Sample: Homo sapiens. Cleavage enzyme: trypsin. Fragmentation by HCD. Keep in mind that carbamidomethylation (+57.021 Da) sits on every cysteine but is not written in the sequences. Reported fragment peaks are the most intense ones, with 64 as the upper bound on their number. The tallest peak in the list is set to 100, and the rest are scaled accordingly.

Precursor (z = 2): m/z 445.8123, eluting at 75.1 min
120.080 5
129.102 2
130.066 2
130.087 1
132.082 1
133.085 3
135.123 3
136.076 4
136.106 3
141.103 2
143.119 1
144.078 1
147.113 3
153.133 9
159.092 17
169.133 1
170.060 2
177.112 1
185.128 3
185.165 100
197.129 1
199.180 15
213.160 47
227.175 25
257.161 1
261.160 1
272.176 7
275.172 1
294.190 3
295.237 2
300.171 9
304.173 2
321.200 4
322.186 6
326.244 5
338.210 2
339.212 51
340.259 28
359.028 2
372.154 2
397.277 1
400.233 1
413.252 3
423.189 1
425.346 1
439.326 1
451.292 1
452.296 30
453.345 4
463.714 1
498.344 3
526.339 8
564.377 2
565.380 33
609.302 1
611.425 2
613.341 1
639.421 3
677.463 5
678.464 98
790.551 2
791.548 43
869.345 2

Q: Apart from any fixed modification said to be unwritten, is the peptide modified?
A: Yes. Mods: a heavy SILAC label on K7.

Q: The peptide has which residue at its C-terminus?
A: It is lysine (K).

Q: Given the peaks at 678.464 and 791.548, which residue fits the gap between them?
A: A residue mass of 113.084, that of leucine or isoleucine (L/I), matches the observed gap of 113.084.

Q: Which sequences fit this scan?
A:
1. VLLLLWK(+6)	near certain, 99%

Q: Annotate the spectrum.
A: y1 at 153.133; y2 at 339.212; y3 at 452.296; y4 at 565.380; y5 at 678.464; y6 at 791.548; b2 at 213.160; b3 at 326.244; b4 at 439.326; y1-H2O at 135.123; y1-NH3 at 136.106; y2-H2O at 321.200; y2-NH3 at 322.186; a2 at 185.165; internal-LL-CO at 199.180; internal-LL at 227.175; internal-LW-CO at 272.176; internal-LW at 300.171; internal-LLL at 340.259; internal-LLW at 413.252; internal-LLLL at 453.345; internal-LLLW at 526.339; immonium W at 159.092